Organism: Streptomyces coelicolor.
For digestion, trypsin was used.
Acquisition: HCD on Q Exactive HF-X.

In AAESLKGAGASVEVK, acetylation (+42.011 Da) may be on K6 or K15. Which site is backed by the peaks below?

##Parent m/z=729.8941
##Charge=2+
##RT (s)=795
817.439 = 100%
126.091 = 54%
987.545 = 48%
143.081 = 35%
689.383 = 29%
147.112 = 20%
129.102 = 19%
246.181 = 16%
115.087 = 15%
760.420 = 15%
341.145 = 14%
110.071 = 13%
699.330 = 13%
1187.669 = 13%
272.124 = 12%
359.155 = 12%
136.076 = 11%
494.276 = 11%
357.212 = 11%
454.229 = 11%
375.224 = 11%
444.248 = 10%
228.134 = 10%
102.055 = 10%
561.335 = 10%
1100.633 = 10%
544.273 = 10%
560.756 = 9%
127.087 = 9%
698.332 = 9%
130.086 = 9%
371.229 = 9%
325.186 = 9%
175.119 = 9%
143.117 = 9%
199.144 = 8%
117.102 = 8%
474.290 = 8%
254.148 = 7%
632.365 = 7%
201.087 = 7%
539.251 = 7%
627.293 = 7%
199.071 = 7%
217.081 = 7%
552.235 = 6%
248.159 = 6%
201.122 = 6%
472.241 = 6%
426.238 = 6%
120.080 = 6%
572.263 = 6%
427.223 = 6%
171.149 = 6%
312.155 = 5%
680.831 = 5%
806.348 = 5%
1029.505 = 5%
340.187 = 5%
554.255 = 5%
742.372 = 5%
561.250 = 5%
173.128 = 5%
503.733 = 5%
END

y1 at 147.112, y7 at 689.383 and y9 at 817.439 can be matched with the modification on K6, but not with it on K15. The site is K6, that is, AAESLK(ac)GAGASVEVK.

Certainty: high
Fragment annotation: 102.06: Imm-E | 115.09: a2 | 126.09: Imm-K(ac)-NH3 | 129.10: y1-H2O | 130.09: y1-NH3 | 143.08: b2 | 143.12: Imm-K(ac) | 147.11: y1 | 173.13: internal-SL-CO | 199.07: internal-ES-H2O | 201.09: internal-AE | 201.12: internal-SL | 217.08: internal-ES | 228.13: internal-K(ac)G | 246.18: y2 | 272.12: b3 | 341.15: b4-H2O | 357.21: y3-H2O | 359.16: b4 | 371.23: internal-SLK(ac) | 375.22: y3 | 444.25: a5 | 454.23: b5-H2O | 472.24: b5 | 474.29: y4 | 494.28: y10++ | 632.37: y6 | 689.38: y7 | 760.42: y8 | 817.44: y9 | 987.55: y10 | 1100.63: y11 | 1187.67: y12